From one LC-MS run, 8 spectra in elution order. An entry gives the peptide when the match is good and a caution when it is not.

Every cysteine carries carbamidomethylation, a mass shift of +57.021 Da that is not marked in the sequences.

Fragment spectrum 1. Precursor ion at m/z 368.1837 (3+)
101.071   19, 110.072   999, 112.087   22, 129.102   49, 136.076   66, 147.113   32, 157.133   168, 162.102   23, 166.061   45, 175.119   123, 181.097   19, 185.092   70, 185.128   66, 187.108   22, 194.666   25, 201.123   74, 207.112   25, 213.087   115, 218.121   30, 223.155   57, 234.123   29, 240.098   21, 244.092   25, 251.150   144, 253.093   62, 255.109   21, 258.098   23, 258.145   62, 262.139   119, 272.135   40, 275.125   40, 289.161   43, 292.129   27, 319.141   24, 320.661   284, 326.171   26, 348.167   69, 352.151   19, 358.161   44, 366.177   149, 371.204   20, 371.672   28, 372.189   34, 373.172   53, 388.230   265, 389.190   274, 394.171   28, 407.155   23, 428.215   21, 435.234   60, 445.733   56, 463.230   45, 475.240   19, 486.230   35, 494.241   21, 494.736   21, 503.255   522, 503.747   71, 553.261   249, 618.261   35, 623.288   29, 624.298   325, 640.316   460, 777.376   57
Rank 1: PDLHHDVNR (firm)
Monoisotopic mass: 1101.5316 Da | Cleavages seen: 7 of 8 | Protein match: Attractin (ATRN, O75882) | Taxon: Homo sapiens
Peak assignments:
- Imm-H, 110.072
- Imm-R-NH3, 112.087
- y_1, 175.119
- a_2, 185.092
- b_2, 213.087
- internal-LH-CO, 223.155
- internal-LH, 251.150
- internal-HD, 253.093
- y_2-NH3, 272.135
- internal-HH, 275.125
- y_2, 289.161
- y_5²⁺, 320.661
- b_3, 326.171
- b_6²⁺, 358.161
- internal-DLH, 366.177
- y_3-NH3, 371.204
- y_3, 388.230
- y_6²⁺, 389.190
- a_4, 435.234
- y_7²⁺, 445.733
- b_4, 463.230
- y_4-NH3, 486.230
- y_8-H2O²⁺, 494.241
- y_8-NH3²⁺, 494.736
- y_4, 503.255
- y_5-NH3, 623.288
- y_5, 640.316
- y_6, 777.376

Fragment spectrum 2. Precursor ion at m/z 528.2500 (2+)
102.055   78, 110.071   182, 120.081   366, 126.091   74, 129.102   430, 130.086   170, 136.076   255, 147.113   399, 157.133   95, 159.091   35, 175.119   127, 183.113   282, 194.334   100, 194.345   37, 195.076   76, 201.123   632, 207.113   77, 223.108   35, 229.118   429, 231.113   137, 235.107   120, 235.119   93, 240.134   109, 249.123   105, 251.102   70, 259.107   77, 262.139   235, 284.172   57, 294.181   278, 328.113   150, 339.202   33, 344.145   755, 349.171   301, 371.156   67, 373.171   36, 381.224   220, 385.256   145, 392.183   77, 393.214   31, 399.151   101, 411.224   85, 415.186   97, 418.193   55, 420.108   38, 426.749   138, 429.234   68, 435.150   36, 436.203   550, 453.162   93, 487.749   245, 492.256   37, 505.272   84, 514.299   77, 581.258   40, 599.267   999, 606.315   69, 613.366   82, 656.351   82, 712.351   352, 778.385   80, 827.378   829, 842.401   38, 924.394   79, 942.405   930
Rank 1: LDN(deam)IYSSDK (firm)
Monoisotopic mass: 1054.4819 Da | Cleavages seen: 8 of 8 | Protein match: Apolipoprotein B-100 (APOB, P04114) | Taxon: Homo sapiens
Peak assignments:
- y_1-H2O, 129.102
- y_1-NH3, 130.086
- Imm-Y, 136.076
- y_1, 147.113
- a_2, 201.123
- internal-YS-CO, 223.108
- b_2, 229.118
- internal-YS, 251.102
- y_2, 262.139
- b_3, 344.145
- y_3, 349.171
- internal-N(deam)IY, 392.183
- y_4-H2O, 418.193
- y_4, 436.203
- internal-YSSD, 453.162
- y_5-H2O, 581.258
- y_5, 599.267
- y_6, 712.351
- y_7, 827.378
- y_8-H2O, 924.394
- y_8, 942.405

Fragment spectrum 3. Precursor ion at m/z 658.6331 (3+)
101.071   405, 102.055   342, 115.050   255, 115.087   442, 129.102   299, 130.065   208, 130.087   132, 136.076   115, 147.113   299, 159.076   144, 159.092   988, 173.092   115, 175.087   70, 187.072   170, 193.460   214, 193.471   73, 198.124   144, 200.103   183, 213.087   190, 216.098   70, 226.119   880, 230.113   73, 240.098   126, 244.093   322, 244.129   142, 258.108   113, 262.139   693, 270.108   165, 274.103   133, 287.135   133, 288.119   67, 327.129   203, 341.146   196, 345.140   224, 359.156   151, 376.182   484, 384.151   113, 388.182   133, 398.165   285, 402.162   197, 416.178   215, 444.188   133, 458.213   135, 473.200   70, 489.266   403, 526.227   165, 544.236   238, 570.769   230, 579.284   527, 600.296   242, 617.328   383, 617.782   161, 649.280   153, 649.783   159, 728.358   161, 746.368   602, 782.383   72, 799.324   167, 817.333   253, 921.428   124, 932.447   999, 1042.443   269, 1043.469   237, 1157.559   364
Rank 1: GGETAQSADPQWEQLNN(deam)K (good)
Monoisotopic mass: 1972.8763 Da | Cleavages seen: 13 of 17 | Protein match: Heparin cofactor 2 (SERPIND1, P05546) | Taxon: Homo sapiens
Peak assignments:
- Imm-Q, 101.071
- Imm-E, 102.055
- b_2, 115.050
- y_1-H2O, 129.102
- y_1-NH3, 130.087
- y_1, 147.113
- internal-SA, 159.076
- Imm-W, 159.092
- internal-TA, 173.092
- internal-GE, 187.072
- internal-PQ-CO, 198.124
- internal-AQ, 200.103
- internal-DP, 213.087
- a_3, 216.098
- internal-PQ, 226.119
- internal-EQ-CO, 230.113
- internal-EQ-H2O, 240.098
- b_3, 244.093
- y_2-H2O, 244.129
- internal-EQ, 258.108
- y_2, 262.139
- internal-GET-H2O, 270.108
- internal-SAD, 274.103
- internal-AQS, 287.135
- internal-GET, 288.119
- b_4-H2O, 327.129
- internal-DPQ, 341.146
- b_4, 345.140
- y_3-NH3, 359.156
- y_3, 376.182
- a_5, 388.182
- b_5-H2O, 398.165
- internal-QSAD, 402.162
- b_5, 416.178
- internal-QWE, 444.188
- y_7-NH3²⁺, 458.213
- y_4, 489.266
- b_6-H2O, 526.227
- b_6, 544.236
- y_9-NH3²⁺, 570.769
- y_9²⁺, 579.284
- y_5-NH3, 600.296
- y_5, 617.328
- y_6-H2O, 728.358
- y_6, 746.368
- internal-PQWEQL, 782.383
- b_9-H2O, 799.324
- b_9, 817.333
- y_7, 932.447
- b_11, 1042.443
- y_9, 1157.559

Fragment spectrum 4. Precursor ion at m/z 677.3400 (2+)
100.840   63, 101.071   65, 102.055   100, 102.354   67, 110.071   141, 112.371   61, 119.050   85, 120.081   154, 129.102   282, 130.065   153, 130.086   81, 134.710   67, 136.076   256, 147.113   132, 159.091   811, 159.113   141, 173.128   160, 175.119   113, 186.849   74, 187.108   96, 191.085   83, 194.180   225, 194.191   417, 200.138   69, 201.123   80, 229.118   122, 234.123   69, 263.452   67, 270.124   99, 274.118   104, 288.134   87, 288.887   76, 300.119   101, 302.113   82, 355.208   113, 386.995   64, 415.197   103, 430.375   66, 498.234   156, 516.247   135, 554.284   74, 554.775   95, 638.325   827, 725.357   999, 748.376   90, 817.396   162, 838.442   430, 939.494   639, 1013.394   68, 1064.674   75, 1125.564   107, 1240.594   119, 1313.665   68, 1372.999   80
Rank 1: IDWTLSPGEHAK (firm)
Monoisotopic mass: 1352.6725 Da | Cleavages seen: 8 of 11 | Protein match: Junctional adhesion molecule-like (JAML, Q86YT9) | Taxon: Homo sapiens
Peak assignments:
- Imm-E, 102.055
- Imm-H, 110.071
- y_1-H2O, 129.102
- y_1-NH3, 130.086
- y_1, 147.113
- Imm-W, 159.091
- y_2-H2O, 200.138
- a_2, 201.123
- b_2, 229.118
- internal-WT-H2O, 270.124
- internal-DW-CO, 274.118
- internal-WT, 288.134
- internal-DW, 302.113
- y_3, 355.208
- b_3, 415.197
- b_4-H2O, 498.234
- b_4, 516.247
- y_10-H2O²⁺, 554.284
- y_10-NH3²⁺, 554.775
- y_6, 638.325
- y_7, 725.357
- y_8, 838.442
- y_9, 939.494
- y_10, 1125.564
- y_11, 1240.594

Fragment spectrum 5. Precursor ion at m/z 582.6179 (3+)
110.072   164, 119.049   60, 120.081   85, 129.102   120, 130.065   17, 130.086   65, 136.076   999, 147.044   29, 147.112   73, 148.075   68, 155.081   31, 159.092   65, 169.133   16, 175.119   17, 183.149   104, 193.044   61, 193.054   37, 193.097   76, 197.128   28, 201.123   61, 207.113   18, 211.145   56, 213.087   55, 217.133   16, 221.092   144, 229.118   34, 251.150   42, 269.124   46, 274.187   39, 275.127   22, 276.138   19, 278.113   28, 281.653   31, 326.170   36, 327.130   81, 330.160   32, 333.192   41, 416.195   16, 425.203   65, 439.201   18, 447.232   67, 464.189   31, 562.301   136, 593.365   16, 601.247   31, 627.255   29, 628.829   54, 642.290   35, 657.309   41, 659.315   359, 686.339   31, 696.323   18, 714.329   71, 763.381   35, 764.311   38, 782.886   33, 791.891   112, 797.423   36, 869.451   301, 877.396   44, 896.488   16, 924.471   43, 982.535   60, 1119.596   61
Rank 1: YGGPN(deam)HHLPLPDNWK (firm)
Monoisotopic mass: 1744.8322 Da | Cleavages seen: 12 of 14 | Protein match: Carboxypeptidase N catalytic chain (CPN1, P15169) | Taxon: Homo sapiens
Peak assignments:
- Imm-H, 110.072
- y_1-H2O, 129.102
- y_1-NH3, 130.086
- Imm-Y, 136.076
- y_1, 147.112
- internal-GP, 155.081
- Imm-W, 159.092
- internal-LP-CO, 183.149
- a_2, 193.097
- internal-LP, 211.145
- internal-PN(deam), 213.087
- b_2, 221.092
- internal-HL, 251.150
- internal-HH, 275.127
- b_3, 278.113
- internal-LPD, 326.170
- internal-PDN, 327.130
- y_5²⁺, 330.160
- y_2, 333.192
- b_8²⁺, 439.201
- y_3, 447.232
- b_6, 627.255
- y_10²⁺, 628.829
- y_5-NH3, 642.290
- y_5, 659.315
- y_11²⁺, 686.339
- y_13²⁺, 763.381
- b_7, 764.311
- y_14-H2O²⁺, 782.886
- y_14²⁺, 791.891
- y_7, 869.451
- b_8, 877.396
- y_8, 982.535
- y_9, 1119.596

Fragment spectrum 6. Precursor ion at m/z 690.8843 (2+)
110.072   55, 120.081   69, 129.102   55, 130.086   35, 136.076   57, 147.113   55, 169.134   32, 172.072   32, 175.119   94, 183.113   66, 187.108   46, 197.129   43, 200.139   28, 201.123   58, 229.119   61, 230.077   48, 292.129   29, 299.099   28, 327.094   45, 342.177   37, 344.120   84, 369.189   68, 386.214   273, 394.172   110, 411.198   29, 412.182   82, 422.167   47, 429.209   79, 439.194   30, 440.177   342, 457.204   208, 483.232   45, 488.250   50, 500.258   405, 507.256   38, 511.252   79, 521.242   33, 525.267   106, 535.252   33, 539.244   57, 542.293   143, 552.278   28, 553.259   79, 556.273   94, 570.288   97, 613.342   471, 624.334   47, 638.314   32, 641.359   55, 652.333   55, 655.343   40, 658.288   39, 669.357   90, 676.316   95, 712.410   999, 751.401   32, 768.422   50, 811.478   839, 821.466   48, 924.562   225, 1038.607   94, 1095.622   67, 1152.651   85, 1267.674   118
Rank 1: LN(deam)GGNLVVINPNR (firm)
Monoisotopic mass: 1379.7521 Da | Cleavages seen: 11 of 12 | Protein match: Contactin-3 (CNTN3, Q9P232) | Taxon: Homo sapiens
Peak assignments:
- internal-GN, 172.072
- y_1, 175.119
- a_2, 201.123
- b_2, 229.119
- internal-N(deam)GG, 230.077
- internal-GGNL, 342.177
- internal-N(deam)GGN, 344.120
- y_3-NH3, 369.189
- y_3, 386.214
- a_5, 429.209
- b_5-H2O, 439.194
- b_5-NH3, 440.177
- b_5, 457.204
- y_4-NH3, 483.232
- y_4, 500.258
- a_6, 542.293
- b_6-H2O, 552.278
- b_6-NH3, 553.259
- b_6, 570.288
- y_5, 613.342
- a_7, 641.359
- b_7-NH3, 652.333
- b_7, 669.357
- y_6, 712.410
- b_8-NH3, 751.401
- b_8, 768.422
- y_7, 811.478
- y_8, 924.562
- y_9, 1038.607
- y_10, 1095.622
- y_11, 1152.651
- y_12, 1267.674

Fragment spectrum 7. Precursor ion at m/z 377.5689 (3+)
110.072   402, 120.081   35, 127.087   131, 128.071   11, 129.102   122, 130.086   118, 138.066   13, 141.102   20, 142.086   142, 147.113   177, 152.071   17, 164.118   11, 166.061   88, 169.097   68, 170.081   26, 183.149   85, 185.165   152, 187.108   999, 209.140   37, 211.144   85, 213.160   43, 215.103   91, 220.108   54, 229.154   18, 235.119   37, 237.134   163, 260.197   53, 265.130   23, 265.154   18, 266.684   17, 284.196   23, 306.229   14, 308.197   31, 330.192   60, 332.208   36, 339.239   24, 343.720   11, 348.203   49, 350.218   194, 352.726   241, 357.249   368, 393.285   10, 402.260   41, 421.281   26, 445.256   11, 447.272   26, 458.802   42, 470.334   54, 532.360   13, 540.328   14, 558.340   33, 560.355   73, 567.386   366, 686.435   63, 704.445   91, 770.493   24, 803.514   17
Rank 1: DVIVHPLPLK (firm)
Monoisotopic mass: 1129.6859 Da | Cleavages seen: 8 of 9 | Protein match: Adhesion G protein-coupled receptor F5 (ADGRF5, Q8IZF2) | Taxon: Homo sapiens
Peak assignments:
- Imm-H, 110.072
- y_1-H2O, 129.102
- y_1-NH3, 130.086
- y_1, 147.113
- internal-PL-CO, 183.149
- internal-VI-CO, 185.165
- a_2, 187.108
- internal-VH-CO, 209.140
- internal-PL, 211.144
- internal-VI, 213.160
- b_2, 215.103
- internal-HP, 235.119
- internal-VH, 237.134
- y_2, 260.197
- y_5²⁺, 284.196
- internal-PLP, 308.197
- y_3-H2O, 339.239
- internal-HPL, 348.203
- internal-IVH, 350.218
- y_6²⁺, 352.726
- y_3, 357.249
- y_7²⁺, 402.260
- internal-PLPL, 421.281
- internal-HPLP, 445.256
- internal-IVHP, 447.272
- y_8²⁺, 458.802
- y_4, 470.334
- y_5, 567.386
- y_6, 704.445
- y_7, 803.514

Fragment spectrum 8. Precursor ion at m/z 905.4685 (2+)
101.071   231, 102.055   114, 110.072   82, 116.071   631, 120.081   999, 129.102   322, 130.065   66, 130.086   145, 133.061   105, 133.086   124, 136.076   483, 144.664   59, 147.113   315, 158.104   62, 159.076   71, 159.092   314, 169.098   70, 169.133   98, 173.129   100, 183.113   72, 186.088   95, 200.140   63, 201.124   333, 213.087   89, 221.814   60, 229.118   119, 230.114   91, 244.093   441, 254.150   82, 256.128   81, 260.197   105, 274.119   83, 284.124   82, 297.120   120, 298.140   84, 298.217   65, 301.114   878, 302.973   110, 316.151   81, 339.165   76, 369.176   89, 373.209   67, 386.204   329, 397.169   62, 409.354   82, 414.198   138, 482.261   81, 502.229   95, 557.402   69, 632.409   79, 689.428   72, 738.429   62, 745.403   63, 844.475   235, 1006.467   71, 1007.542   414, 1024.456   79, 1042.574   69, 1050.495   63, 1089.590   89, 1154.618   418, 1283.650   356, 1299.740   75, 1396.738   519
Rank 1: NQ(deam)GILEFYGDDIALLK (fair); alternatively N(deam)QGILEFYGDDIALLK (speculative)
Too few site-determining ions to place the modification firmly.
Protein match: Complement C2 (C2, P06681) | Taxon: Homo sapiens
Peak assignments (top candidate):
- Imm-E, 102.055
- Imm-F, 120.081
- y_1-H2O, 129.102
- y_1-NH3, 130.086
- Imm-Y, 136.076
- y_1, 147.113
- internal-DI-CO, 201.124
- internal-DI, 229.118
- b_2, 244.093
- y_2, 260.197
- b_3, 301.114
- a_4, 386.204
- b_4-NH3, 397.169
- b_4, 414.198
- y_5, 557.402
- y_8, 844.475
- y_9, 1007.542
- y_10, 1154.618
- y_11, 1283.650
- y_12, 1396.738

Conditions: The sample analysed here came from Homo sapiens. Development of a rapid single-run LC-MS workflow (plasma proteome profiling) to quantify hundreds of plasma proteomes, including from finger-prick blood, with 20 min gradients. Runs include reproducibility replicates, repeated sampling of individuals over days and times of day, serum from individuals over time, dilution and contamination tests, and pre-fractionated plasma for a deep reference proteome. Experimental condition: extract: depleted plasma, basic reversed-phase peptide fraction; fraction: 1. The protease used was trypsin. Precursor fragmentation: HCD.